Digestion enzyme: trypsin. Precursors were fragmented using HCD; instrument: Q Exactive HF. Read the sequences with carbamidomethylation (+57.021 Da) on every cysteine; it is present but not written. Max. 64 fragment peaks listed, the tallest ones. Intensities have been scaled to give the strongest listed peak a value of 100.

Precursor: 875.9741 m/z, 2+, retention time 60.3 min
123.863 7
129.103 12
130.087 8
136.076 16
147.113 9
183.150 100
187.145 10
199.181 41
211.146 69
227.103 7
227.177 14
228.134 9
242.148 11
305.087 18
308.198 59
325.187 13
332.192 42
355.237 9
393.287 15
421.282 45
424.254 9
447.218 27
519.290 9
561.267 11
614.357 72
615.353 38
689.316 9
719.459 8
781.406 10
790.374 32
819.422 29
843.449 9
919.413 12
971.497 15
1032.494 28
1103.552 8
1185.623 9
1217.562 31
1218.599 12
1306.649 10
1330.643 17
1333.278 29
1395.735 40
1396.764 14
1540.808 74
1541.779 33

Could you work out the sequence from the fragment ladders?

A neutral mass of 1749.934 Da follows from the precursor at m/z 875.9741 with charge 2+.

Beginning at water plus a proton (19.018), read the y ions from the C-terminus:
y1 147.113: +128.095 = K
y3 332.192: +185.079 = a gap consistent with A + N, or G + Q
y4 447.218: +115.026 = a mass that would fit D
y5 561.267: +114.049 = N
y6 689.316: +128.049 = Q
y7 790.374: +101.058 = T
y8 919.413: +129.039 = E
y9 1032.494: +113.081 = L/I
y11 1217.562: +185.068 = a gap consistent with A + N, or G + Q
y12 1330.643: +113.081 = L/I
From the final y ion to the full peptide (MH+): 420.30 = residues left unassigned

b ladder from the N-terminus, baseline proton = 1.007:
b2 211.146: +210.139 = a gap consistent with L/I + P
b3 308.198: +97.052 = P
b4 421.282: +113.084 = L/I
b? 719.459: +298.177 = residues left unassigned

The steps fix {210.139}PLL{185.068}LETQN{115.026}{185.079}K, where a mass stands for residues that they leave open. Any L could be I.

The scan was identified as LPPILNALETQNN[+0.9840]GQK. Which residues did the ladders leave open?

LP weighs 210.137, for the gap of 210.139.
NA weighs 185.080, for the gap of 185.068.
N[+0.9840] weighs 115.027, for the gap of 115.026.
GQ weighs 185.080, for the gap of 185.079.
Calculated mass 1749.926 Da; observed 1749.934 Da.

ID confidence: 0.99
Annotated peaks:
129.103,y1-H2O+
130.087,y1-NH3+
147.113,y1+
183.150,a2+
199.181,IL-CO internal
211.146,b2+
227.177,IL internal
228.134,LN internal
308.198,b3+
332.192,y3+
393.287,a4+
421.282,b4+
447.218,y4+
561.267,y5+
689.316,y6+
719.459,b7+
790.374,y7+
819.422,y15++
919.413,y8+
1032.494,y9+
1103.552,y10+
1217.562,y11+
1330.643,y12+
1540.808,y14+